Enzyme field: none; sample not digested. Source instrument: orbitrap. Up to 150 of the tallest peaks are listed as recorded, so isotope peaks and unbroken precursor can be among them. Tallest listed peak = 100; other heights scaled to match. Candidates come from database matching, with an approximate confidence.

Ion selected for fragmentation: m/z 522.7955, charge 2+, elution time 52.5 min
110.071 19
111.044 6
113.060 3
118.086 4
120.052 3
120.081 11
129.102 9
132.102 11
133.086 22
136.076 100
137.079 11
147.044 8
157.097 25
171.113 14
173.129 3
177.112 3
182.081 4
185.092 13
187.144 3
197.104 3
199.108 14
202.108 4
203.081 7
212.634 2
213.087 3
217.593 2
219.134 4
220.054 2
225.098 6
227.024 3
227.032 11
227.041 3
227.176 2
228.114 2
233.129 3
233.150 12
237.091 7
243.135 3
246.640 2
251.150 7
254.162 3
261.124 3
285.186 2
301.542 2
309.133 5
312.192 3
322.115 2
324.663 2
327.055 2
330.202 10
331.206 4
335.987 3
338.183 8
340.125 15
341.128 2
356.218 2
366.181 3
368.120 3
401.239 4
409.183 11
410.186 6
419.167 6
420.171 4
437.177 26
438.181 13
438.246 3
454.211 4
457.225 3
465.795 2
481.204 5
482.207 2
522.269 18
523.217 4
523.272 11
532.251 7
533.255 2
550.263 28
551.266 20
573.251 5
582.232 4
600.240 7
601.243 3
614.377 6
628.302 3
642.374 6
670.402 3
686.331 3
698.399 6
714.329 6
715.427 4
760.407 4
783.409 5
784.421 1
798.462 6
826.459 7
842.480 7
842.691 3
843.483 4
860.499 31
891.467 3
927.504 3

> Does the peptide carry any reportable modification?
None.

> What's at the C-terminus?
Valine [V].

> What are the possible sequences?
1. SPPRIFQTV | 0.98

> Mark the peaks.
118.086: y1
120.081: imm F
157.097: a2
185.092: b2
219.134: y2
438.246: b4
670.402: a6
698.399: b6
798.462: a7
826.459: b7
860.499: y7
927.504: b8

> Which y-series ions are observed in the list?
y1, y2 and y7.